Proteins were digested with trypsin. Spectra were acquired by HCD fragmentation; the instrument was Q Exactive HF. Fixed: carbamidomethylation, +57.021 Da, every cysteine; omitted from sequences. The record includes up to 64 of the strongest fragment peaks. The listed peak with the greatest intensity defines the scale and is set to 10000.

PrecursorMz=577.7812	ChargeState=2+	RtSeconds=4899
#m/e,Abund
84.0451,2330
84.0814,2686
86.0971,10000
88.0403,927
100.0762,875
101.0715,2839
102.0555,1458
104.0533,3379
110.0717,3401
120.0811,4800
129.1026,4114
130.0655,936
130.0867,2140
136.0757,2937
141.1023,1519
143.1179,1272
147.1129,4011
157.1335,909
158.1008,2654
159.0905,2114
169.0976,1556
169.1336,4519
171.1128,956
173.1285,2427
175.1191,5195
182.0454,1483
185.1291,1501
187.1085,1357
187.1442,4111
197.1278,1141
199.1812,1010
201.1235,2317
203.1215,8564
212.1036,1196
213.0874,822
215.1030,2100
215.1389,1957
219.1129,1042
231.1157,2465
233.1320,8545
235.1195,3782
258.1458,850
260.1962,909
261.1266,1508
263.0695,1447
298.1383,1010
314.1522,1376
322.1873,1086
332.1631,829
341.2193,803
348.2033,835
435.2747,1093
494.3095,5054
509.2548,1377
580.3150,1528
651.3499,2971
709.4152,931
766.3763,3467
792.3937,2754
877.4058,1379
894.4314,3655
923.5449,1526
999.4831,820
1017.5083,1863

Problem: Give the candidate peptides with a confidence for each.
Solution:
* M(ox)LQDSELFR (firm)

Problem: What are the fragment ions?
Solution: 84.0451 = E-H2O immonium, 86.0971 = L/I immonium, 88.0403 = D immonium, 101.0715 = Q immonium, 102.0555 = E immonium, 104.0533 = M immonium, 120.0811 = F immonium, 175.1191 = y1, 197.1278 = b2-CH4SO, 233.1320 = a2, 261.1266 = b2, 322.1873 = y2, 435.2747 = y3, 651.3499 = y5, 766.3763 = y6, 877.4058 = y7-NH3, 894.4314 = y7